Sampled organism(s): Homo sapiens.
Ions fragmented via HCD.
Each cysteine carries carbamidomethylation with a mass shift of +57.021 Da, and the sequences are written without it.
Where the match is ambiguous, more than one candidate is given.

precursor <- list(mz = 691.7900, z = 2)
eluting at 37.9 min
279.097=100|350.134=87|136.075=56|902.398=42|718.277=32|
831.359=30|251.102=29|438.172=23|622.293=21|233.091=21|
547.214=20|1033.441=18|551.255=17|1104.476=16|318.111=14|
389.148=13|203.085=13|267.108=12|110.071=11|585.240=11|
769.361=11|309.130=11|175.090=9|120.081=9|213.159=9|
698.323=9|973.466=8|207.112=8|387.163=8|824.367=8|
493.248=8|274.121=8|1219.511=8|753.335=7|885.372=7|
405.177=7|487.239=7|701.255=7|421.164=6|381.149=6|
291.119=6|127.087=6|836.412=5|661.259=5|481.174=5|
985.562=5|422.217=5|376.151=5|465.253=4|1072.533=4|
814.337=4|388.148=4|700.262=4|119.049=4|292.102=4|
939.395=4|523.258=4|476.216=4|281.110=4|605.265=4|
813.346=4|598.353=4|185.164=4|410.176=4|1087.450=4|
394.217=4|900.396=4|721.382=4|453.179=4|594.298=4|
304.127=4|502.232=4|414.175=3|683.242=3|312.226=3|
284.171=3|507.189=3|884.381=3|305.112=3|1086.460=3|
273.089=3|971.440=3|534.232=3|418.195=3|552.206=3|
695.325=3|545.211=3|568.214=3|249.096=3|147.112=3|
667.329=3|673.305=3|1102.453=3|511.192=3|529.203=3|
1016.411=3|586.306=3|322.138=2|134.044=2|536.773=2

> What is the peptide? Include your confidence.
YDAMALGNHEFD
Confidence: 99%

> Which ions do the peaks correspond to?
110.071 imm. H | 120.081 imm. F | 134.044 y(1)+ | 136.075 imm. Y | 175.090 int AM-CO | 203.085 int AM | 249.096 int HE-H2O | 251.102 a(2)+ | 267.108 int HE | 274.121 int AMA | 279.097 b(2)+ | 281.110 y(2)+ | 309.130 int GNH | 318.111 int DAM | 322.138 a(3)+ | 350.134 b(3)+ | 381.149 int NHE | 389.148 int DAMA | 414.175 int HEF | 438.172 int GNHE | 453.179 a(4)+ | 481.174 b(4)+ | 529.203 y(4)-H2O+ | 547.214 y(4)+ | 552.206 b(5)+ | 661.259 y(5)+ | 700.262 y(6)-H2O+ | 701.255 y(6)-NH3+ | 718.277 y(6)+ | 813.346 y(7)-H2O+ | 814.337 y(7)-NH3+ | 831.359 y(7)+ | 884.381 y(8)-H2O+ | 885.372 y(8)-NH3+ | 902.398 y(8)+ | 1016.411 y(9)-NH3+ | 1033.441 y(9)+ | 1086.460 y(10)-H2O+ | 1087.450 y(10)-NH3+ | 1102.453 b(10)+ | 1104.476 y(10)+ | 1219.511 y(11)+